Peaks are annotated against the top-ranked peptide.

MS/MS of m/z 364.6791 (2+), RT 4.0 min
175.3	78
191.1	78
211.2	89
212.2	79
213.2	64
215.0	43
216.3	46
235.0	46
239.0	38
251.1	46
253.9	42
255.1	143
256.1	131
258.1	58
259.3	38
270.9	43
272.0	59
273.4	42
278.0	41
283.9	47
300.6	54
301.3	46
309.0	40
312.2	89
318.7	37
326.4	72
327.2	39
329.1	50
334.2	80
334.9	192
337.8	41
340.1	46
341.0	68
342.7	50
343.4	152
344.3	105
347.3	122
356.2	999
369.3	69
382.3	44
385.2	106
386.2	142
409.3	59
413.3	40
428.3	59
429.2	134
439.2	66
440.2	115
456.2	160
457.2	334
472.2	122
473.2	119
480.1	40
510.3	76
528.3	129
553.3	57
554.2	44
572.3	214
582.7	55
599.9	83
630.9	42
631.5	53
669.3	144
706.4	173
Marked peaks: y3 = 343.4, b4 = 386.2, b5 = 457.2, y2-NH3 = 255.1, b5-H2O = 439.2
What it could be:
#1 AGPC(+57.02)APR: probable, 95%
Molecular formula: C29H49N11O9S; Mass error: +0.1 ppm; Bonds covered: 2 of 6; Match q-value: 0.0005; Source protein: Uncharacterized protein (4833418N17Rik, Q8BV35); Residues: 123-129; Protein's organism: Mus musculus; Precursor neutral mass: 727.344 Da; Stretches of unproven order: A1-C4, P6-R7

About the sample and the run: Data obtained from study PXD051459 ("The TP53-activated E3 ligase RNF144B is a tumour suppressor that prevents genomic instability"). Organism(s): Mus musculus. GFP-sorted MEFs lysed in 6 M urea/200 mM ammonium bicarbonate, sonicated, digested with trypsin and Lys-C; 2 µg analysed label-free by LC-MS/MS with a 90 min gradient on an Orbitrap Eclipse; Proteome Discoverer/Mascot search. The sample: material: oncogene-expressing (E1A, HRas G12V) mouse embryonic fibroblasts; genotype: control shRNA (Renilla); medium: DMEM with 10% FBS. Proteins were cut into peptides with trypsin. MS2 spectra: HCD, acquired on Orbitrap Eclipse. Fragment tolerance: 0.5 m/z.